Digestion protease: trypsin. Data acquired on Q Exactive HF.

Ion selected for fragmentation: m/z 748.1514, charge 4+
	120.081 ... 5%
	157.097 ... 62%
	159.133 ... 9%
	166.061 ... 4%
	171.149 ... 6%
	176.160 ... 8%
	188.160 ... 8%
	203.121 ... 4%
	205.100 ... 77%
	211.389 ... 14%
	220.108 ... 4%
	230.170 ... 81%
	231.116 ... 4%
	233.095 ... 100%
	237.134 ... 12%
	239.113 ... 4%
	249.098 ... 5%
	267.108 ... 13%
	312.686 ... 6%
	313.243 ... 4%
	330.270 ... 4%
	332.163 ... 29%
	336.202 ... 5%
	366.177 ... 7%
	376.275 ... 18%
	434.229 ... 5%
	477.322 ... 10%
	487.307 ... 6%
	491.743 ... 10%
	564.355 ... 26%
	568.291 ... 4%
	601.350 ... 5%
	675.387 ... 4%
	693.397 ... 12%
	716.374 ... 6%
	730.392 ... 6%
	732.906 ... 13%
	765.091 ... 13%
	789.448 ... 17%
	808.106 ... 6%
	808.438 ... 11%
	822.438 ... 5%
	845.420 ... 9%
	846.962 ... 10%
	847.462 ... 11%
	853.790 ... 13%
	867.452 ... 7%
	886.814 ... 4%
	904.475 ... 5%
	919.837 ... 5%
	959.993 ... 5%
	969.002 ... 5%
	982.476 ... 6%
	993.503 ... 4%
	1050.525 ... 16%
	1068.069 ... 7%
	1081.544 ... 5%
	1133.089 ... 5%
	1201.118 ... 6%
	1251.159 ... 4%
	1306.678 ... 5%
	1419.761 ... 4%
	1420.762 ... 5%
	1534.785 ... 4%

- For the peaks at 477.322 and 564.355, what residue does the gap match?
  Observed 87.033, residue mass 87.032, matched to serine (S).

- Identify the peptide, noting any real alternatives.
  #1 TMVVHEK(tmt)QDDLGK(tmt)GGNEESTK(tmt) | 99%

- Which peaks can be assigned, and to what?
  y1 (376.275) | y2 (477.322) | y3 (564.355) | y4 (693.397) | y5 (822.438) | y7 (993.503) | y8 (1050.525) | y10++ (732.906) | y11++ (789.448) | y12++ (846.962) | y13++ (904.475) | y15+++ (765.091) | y16+++ (808.106) | y17+++ (853.790) | y18+++ (886.814) | y19+++ (919.837) | b2 (233.095) | b3 (332.163) | b5 (568.291) | y4-H2O (675.387) | y14-NH3++ (959.993) | a2 (205.100) | MV-CO internal (203.121) | MV internal (231.116) | VH internal (237.134) | HE-CO internal (239.113) | HE-H2O internal (249.098) | HE internal (267.108) | VVH internal (336.202) | VHE internal (366.177) | EK(tmt) internal (487.307) | K(tmt)QD internal (601.350) | K(tmt)QDD internal (716.374) | EK(tmt)QD internal (730.392) | whole tag (230.170) | y16+++ M+1 (808.438) | y12++ M+1 (847.462)

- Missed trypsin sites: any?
  The enzyme failed to cut after K7 and K13, giving a count of 2.

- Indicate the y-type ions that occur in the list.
  y1, y2, y3, y4, y5, y7, y8, y10, y11, y12, y13, y15, y16, y17, y18 and y19.

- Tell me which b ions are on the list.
  b2, b3 and b5.

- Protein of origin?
  Superoxide dismutase [Cu-Zn] (Sod1, P08228), residues 117 to 137.